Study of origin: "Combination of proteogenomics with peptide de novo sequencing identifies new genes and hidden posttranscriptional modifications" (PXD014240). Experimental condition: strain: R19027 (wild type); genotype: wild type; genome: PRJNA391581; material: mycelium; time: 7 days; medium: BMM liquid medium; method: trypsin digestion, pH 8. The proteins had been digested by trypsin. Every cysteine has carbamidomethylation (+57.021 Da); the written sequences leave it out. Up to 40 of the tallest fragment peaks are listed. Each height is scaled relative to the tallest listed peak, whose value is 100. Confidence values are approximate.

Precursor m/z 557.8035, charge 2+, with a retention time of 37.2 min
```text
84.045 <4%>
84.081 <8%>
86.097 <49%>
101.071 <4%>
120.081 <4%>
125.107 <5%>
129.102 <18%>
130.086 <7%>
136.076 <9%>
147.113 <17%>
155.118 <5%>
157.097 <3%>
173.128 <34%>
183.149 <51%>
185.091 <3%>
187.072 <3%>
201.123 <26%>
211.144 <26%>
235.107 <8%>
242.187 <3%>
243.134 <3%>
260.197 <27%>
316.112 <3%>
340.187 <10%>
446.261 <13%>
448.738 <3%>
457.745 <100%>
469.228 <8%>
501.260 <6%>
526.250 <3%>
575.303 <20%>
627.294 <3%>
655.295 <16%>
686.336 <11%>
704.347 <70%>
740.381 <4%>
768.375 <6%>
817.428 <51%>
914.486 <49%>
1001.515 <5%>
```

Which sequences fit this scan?
1. LSPLEEGELK - near certain

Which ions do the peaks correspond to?
147.113 y1
260.197 y2
446.261 y4
575.303 y5
704.347 y6
817.428 y7
914.486 y8
457.745 y8²⁺
1001.515 y9
501.260 y9²⁺
201.123 b2
129.102 y1-H2O
130.086 y1-NH3
242.187 y2-H2O
686.336 y6-H2O
448.738 y8-H2O²⁺
173.128 a2
157.097 int(SP-CO)
183.149 int(PL-CO)
185.091 int(SP)
187.072 int(EG)
211.144 int(PL)
243.134 int(LE)
316.112 int(EEG)
340.187 int(PLE)
469.228 int(PLEE)
526.250 int(PLEEG)
655.295 int(PLEEGE)
84.045 imm(E-H2O)
84.081 imm(K-NH3)
86.097 imm(L/I)

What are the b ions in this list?
b2.

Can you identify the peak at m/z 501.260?
m/z 501.260 is identified as y9²⁺, representing the last 9 residues (SPLEEGELK), charge 2+.